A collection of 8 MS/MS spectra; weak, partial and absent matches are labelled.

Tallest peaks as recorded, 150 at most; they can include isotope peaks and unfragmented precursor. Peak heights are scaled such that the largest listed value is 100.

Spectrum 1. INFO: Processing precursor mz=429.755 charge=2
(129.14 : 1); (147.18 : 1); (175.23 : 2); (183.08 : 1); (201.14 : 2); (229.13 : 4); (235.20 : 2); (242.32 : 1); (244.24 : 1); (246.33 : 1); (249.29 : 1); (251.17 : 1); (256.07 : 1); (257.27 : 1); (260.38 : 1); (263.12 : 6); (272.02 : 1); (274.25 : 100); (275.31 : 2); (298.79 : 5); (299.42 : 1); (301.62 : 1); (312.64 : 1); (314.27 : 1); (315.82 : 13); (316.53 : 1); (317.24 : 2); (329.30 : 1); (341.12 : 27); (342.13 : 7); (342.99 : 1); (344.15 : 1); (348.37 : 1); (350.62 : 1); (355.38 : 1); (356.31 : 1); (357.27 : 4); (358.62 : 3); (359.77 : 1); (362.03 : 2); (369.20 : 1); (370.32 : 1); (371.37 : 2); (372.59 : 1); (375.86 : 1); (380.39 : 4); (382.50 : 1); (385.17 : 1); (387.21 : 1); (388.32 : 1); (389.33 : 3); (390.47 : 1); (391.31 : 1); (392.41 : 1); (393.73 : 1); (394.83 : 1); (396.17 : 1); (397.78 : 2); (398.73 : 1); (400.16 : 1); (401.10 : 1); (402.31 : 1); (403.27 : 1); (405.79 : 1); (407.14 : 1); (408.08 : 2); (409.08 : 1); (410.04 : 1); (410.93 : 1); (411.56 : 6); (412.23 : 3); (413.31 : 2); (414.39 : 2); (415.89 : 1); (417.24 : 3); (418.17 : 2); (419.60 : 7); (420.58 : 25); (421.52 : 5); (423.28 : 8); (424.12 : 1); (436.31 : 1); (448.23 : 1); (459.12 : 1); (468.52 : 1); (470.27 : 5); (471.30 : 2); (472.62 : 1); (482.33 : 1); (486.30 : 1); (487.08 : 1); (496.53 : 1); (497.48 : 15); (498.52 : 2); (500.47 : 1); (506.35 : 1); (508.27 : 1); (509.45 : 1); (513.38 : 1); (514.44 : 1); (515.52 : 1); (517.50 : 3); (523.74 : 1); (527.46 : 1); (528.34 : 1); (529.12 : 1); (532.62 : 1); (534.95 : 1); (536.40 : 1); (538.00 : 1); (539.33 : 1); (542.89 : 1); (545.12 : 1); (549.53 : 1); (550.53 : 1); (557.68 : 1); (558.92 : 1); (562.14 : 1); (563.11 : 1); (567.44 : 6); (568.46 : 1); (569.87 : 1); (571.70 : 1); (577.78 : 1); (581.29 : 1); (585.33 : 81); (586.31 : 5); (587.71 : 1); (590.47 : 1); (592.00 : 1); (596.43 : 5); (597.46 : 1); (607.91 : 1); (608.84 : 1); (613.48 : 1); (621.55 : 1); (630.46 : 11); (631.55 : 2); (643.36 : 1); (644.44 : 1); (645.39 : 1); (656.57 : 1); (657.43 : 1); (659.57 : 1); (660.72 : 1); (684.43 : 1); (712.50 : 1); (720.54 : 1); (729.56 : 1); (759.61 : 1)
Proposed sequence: VEIKDVR [fairly confident]
Fragment ions:
201.14 a(2)
229.13 b(2)
274.25 y(2)
315.82 y(5)++
380.39 y(6)++
389.33 y(3)
390.47 y(3) isotope
420.58 p-H2O++
470.27 b(4)
471.30 b(4) isotope
567.44 b(5)-H2O
568.46 b(5)-H2O isotope
585.33 b(5)
586.31 b(5) isotope
630.46 y(5)
631.55 y(5) isotope

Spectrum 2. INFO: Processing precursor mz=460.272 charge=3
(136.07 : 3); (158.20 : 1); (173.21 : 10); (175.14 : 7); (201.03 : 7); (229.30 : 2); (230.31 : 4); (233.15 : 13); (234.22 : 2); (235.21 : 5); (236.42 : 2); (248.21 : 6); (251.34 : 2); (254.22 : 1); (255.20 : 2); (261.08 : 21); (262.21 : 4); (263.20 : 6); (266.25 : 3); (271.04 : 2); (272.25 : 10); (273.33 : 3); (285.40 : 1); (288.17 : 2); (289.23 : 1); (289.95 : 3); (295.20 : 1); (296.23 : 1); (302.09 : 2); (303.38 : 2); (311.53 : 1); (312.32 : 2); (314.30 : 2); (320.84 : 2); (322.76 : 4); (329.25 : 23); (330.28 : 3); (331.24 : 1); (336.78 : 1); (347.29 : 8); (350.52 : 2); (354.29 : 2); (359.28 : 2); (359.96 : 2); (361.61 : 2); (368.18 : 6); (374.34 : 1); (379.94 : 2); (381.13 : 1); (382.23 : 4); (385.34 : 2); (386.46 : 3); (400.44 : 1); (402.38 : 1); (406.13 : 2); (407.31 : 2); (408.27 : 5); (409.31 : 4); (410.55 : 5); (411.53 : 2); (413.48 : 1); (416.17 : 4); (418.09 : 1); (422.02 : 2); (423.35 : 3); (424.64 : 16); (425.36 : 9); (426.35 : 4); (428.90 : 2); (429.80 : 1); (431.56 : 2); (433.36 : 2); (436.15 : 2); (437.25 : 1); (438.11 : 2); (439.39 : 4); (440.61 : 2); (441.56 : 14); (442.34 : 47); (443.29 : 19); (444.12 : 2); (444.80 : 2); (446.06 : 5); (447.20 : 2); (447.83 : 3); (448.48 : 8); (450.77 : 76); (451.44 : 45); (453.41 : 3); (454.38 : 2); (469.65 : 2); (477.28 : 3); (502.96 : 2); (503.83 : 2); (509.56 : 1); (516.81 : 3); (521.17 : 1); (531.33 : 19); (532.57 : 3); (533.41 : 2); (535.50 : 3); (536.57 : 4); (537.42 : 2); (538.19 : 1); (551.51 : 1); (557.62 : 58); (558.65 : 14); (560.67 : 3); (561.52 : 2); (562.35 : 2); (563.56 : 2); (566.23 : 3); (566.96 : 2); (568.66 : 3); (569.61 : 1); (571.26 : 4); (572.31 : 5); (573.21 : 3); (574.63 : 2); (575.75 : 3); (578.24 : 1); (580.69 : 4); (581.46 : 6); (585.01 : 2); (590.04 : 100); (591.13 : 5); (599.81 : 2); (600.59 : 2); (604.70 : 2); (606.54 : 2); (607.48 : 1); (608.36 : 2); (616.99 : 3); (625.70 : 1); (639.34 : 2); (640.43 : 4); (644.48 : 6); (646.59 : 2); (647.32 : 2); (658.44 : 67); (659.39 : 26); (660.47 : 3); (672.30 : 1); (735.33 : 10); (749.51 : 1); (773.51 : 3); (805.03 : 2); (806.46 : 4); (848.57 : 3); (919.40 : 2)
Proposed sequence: ISKDLSEKIFAK [tentative]
Fragment ions:
173.21 a(2)
329.25 b(3)
442.34 b(8)-H2O++
451.44 b(8)++
557.62 b(5)
558.65 b(5) isotope
590.04 y(10)++
606.54 y(5)
644.48 b(6)
735.33 y(6)
773.51 b(7)

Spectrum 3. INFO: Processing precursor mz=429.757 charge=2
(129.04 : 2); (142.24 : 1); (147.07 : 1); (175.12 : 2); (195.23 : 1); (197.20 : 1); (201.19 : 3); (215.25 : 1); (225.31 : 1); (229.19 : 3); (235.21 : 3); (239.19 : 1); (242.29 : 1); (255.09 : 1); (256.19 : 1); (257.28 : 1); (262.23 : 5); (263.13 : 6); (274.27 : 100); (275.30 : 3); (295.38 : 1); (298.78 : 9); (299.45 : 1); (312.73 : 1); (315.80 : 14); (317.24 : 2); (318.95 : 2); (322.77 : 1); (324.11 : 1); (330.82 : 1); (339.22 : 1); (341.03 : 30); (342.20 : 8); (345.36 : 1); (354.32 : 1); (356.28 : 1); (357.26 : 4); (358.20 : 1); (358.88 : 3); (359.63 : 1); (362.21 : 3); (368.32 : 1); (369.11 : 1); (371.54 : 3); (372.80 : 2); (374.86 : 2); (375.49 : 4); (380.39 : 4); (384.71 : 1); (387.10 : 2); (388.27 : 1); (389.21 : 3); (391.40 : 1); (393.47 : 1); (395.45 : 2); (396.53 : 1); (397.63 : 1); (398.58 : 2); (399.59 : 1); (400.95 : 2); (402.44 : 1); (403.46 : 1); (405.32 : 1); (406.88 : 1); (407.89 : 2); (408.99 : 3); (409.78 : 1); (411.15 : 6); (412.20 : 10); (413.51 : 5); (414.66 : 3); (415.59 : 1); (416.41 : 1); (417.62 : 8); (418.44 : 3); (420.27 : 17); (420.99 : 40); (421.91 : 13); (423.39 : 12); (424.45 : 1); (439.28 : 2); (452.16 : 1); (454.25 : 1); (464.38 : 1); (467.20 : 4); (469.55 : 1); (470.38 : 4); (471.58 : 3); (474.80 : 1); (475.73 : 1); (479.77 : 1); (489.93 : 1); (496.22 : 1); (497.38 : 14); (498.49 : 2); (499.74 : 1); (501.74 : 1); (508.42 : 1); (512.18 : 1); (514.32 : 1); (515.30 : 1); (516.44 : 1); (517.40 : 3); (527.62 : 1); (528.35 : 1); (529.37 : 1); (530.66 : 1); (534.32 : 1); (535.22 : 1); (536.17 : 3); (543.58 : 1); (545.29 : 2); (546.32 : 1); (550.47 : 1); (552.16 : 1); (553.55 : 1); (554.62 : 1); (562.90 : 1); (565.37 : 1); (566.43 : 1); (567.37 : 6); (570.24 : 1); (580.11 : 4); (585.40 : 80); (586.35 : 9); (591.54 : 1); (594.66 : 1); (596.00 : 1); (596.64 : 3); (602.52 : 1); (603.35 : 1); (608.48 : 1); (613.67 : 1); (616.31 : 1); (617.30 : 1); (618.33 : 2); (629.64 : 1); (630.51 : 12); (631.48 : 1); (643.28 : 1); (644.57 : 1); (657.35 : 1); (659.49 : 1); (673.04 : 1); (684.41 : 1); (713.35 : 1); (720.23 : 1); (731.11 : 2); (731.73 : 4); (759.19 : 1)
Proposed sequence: VEIKDVR [leaning]
Fragment ions:
175.12 y(1)
201.19 a(2)
229.19 b(2)
274.27 y(2)
315.80 y(5)++
389.21 y(3)
420.99 p-H2O++
470.38 b(4)
517.40 y(4)
567.37 b(5)-H2O
585.40 b(5)
586.35 b(5) isotope
630.51 y(5)
631.48 y(5) isotope

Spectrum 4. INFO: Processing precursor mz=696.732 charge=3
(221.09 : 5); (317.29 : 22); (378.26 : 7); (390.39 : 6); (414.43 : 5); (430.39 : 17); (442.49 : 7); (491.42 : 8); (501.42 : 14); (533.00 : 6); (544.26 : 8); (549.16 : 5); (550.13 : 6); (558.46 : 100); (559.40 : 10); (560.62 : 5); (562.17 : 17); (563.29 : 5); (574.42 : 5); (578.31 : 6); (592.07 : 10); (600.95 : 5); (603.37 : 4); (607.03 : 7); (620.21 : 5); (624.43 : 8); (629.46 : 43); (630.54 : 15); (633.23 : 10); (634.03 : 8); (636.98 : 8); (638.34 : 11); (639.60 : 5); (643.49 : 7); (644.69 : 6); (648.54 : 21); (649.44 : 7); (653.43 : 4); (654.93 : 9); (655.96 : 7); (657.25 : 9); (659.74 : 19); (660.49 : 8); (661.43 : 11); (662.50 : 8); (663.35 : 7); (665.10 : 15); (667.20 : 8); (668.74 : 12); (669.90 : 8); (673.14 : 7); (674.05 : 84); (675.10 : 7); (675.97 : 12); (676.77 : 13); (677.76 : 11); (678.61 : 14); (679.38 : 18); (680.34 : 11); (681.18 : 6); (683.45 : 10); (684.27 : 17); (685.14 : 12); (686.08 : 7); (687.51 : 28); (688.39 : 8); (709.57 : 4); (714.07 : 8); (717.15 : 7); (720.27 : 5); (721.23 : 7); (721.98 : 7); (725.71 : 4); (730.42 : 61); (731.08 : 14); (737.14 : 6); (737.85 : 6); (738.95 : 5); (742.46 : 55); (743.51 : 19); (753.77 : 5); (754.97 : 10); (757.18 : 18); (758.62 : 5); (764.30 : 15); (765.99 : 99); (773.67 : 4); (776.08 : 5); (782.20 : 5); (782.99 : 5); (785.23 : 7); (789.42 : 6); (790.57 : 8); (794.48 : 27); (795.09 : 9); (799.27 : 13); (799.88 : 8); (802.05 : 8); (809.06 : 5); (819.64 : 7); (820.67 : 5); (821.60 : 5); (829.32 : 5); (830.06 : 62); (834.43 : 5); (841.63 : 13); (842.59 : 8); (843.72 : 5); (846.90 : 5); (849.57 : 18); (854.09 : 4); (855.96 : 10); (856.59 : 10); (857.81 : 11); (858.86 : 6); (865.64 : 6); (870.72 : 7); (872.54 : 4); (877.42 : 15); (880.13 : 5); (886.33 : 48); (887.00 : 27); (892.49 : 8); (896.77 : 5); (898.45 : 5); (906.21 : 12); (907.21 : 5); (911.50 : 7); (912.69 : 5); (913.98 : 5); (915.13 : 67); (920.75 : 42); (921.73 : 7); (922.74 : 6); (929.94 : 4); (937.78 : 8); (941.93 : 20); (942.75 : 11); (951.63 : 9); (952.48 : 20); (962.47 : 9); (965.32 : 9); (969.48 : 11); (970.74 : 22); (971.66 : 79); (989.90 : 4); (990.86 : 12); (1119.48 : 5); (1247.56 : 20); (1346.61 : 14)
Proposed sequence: none found

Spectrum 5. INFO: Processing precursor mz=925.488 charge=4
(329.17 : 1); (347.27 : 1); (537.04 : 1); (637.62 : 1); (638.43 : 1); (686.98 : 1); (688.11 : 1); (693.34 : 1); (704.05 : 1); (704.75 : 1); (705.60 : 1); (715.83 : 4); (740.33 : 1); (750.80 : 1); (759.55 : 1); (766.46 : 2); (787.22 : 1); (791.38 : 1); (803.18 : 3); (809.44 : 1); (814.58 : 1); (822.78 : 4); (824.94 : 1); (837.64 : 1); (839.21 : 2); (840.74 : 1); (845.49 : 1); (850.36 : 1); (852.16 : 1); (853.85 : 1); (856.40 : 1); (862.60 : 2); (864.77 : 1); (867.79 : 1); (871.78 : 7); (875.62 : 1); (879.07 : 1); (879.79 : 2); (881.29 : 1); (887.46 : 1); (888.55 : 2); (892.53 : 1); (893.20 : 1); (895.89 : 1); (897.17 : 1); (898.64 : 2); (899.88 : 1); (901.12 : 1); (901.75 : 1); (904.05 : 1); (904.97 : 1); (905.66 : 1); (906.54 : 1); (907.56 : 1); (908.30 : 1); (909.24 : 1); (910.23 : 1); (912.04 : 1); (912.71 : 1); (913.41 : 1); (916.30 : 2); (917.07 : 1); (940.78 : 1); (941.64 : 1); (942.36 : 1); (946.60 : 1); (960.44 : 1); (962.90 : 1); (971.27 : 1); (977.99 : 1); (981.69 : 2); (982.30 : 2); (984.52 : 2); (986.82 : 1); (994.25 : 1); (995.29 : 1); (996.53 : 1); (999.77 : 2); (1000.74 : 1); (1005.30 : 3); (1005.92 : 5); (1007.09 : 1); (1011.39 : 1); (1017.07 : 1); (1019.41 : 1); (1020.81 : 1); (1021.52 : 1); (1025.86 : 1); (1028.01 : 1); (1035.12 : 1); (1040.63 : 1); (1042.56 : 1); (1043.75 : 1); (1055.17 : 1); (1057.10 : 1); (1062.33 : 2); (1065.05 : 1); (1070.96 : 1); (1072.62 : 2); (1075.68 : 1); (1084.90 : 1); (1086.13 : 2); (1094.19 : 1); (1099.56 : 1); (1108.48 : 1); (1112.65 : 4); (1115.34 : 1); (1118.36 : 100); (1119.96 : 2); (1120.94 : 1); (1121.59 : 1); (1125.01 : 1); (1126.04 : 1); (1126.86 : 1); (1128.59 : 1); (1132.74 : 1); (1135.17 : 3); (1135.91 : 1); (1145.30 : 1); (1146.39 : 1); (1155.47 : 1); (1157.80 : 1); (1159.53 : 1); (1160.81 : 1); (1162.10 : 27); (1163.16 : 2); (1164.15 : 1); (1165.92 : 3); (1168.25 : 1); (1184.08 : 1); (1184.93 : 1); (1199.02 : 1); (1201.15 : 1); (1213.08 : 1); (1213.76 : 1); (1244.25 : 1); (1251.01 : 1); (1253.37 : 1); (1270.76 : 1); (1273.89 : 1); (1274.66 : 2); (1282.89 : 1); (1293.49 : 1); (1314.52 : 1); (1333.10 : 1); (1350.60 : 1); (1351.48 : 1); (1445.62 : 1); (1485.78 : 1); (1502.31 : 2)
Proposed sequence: RSLSEM(ox)ELGVVVGGPEAAAAAAGGYGPVSGAVSGAKPGKK [fairly confident]
Fragment ions:
715.83 b(14)++
879.79 y(20)++
981.69 y(11)-H2O
1118.36 b(10)
1135.17 y(26)++

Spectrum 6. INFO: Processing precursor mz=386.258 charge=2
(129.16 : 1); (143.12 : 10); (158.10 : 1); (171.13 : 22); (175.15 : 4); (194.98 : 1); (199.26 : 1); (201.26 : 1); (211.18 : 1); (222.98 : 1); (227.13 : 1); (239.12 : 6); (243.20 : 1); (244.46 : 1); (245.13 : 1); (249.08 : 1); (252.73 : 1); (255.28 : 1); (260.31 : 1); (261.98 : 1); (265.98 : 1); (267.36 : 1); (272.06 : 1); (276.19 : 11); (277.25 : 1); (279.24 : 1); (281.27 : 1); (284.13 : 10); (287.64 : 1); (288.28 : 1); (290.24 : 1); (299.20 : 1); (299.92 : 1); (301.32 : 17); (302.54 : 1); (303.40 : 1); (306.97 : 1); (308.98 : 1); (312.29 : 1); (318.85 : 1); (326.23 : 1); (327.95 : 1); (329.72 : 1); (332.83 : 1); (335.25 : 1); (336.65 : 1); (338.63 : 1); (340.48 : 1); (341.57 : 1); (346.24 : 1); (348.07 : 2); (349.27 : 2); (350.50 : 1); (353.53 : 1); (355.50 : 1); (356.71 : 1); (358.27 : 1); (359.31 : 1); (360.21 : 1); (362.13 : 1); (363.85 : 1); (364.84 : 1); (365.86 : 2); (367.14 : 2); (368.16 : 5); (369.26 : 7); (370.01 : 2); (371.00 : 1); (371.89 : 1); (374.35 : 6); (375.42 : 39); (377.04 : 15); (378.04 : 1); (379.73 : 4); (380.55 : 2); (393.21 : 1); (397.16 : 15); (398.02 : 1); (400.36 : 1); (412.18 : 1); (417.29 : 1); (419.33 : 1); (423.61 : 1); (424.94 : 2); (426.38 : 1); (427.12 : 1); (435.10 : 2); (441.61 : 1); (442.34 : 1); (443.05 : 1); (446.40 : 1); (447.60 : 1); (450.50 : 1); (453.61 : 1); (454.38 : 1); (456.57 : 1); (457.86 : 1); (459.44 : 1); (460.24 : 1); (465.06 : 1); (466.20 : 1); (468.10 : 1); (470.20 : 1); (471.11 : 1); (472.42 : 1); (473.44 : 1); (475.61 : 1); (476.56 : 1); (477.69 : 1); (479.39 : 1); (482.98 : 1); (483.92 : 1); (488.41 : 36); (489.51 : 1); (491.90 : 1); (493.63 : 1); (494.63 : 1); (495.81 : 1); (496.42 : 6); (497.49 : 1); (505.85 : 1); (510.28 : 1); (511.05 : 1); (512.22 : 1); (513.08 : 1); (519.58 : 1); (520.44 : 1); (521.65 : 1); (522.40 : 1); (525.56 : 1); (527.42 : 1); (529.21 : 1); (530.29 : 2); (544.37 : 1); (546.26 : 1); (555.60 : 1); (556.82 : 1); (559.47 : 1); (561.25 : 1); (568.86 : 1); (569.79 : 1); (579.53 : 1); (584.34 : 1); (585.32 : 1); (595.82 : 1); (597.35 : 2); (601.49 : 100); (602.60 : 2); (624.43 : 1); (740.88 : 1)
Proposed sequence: VALLVTR [fairly confident]
Fragment ions:
143.12 a(2)
171.13 b(2)
175.15 y(1)
276.19 y(2)
284.13 b(3)
301.32 y(5)++
369.26 a(4)
375.42 y(3)
377.04 p-H2O++
397.16 b(4)
398.02 b(4) isotope
488.41 y(4)
489.51 y(4) isotope
496.42 b(5)
497.49 b(5) isotope
597.35 b(6)
601.49 y(5)
602.60 y(5) isotope

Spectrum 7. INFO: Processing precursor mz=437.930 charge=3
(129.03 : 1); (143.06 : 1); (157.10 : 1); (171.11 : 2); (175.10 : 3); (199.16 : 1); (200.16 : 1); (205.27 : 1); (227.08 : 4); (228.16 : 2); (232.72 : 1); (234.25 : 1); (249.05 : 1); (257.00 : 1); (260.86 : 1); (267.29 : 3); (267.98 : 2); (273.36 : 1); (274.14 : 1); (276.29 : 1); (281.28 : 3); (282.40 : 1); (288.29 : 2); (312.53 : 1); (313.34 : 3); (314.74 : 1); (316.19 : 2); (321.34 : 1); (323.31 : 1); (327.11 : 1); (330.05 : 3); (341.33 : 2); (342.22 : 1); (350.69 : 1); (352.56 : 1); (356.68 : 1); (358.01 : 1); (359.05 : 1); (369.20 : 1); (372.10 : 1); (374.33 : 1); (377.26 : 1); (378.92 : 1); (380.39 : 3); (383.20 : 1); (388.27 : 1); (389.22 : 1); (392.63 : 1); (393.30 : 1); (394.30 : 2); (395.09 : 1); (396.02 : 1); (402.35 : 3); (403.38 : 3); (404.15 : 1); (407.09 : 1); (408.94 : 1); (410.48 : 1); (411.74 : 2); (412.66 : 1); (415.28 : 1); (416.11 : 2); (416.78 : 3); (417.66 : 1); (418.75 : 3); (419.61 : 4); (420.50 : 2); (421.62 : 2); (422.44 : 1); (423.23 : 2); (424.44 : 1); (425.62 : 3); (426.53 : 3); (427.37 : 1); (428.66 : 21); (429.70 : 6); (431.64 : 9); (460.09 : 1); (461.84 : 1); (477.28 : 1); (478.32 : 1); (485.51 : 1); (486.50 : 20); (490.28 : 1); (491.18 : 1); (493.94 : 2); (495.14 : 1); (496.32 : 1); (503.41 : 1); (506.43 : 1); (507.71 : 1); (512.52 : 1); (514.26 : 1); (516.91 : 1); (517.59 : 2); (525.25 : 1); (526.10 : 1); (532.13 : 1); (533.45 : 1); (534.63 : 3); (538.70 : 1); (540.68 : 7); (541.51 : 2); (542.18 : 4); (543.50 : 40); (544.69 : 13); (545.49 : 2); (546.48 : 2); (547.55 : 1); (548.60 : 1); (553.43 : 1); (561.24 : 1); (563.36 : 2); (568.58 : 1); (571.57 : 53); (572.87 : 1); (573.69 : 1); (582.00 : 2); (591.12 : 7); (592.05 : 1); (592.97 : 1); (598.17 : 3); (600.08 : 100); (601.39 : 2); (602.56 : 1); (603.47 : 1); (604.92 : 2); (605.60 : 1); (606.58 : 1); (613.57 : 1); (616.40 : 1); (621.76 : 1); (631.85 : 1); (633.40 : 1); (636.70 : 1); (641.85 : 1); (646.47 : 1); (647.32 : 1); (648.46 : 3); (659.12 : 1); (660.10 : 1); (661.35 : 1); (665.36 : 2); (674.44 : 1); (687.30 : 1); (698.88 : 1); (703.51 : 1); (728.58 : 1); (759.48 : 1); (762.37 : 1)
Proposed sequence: LGLGLQVNQTLR [leaning]
Fragment ions:
171.11 b(2)
175.10 y(1)
486.50 y(8)++
571.57 y(10)++
600.08 y(11)++

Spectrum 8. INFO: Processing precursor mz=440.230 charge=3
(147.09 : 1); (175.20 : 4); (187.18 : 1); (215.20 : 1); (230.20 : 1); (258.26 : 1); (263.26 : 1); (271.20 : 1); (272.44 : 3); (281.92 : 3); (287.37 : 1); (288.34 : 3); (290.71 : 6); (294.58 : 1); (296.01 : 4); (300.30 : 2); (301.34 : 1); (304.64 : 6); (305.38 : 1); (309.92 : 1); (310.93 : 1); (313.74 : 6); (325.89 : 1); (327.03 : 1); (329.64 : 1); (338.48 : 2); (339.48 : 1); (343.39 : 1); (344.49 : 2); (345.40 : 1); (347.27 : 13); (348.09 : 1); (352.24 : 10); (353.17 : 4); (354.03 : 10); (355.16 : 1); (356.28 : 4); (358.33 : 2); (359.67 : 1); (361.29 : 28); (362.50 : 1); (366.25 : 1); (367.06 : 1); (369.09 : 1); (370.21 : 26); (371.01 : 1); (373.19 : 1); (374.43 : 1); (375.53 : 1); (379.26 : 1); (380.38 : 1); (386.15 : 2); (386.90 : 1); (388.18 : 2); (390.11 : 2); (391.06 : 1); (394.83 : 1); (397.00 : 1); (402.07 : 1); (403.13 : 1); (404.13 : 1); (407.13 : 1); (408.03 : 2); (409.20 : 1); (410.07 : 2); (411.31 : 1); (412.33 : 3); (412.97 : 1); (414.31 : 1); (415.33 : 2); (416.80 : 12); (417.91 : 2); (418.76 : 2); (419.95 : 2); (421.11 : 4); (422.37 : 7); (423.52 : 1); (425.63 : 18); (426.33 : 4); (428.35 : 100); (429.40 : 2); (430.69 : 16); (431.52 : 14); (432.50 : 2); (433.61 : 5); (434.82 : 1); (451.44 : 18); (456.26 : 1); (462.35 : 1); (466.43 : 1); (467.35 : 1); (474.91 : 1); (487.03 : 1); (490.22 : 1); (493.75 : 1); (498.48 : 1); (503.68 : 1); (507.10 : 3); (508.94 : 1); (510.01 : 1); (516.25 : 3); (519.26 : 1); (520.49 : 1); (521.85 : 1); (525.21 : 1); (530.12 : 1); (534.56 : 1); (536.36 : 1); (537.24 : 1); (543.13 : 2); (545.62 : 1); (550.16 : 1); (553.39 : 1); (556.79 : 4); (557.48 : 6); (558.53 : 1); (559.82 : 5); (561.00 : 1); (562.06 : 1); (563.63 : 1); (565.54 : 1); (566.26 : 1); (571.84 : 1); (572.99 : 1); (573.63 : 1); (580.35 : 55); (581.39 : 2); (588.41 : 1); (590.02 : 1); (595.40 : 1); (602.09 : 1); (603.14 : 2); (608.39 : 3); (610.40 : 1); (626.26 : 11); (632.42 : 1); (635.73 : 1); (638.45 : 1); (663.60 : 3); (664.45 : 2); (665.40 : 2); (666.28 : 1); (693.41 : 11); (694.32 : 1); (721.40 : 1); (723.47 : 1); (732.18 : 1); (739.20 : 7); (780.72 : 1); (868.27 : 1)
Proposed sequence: not identified

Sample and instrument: Digestion: trypsin. Fragment m/z values are accurate only to about 0.5.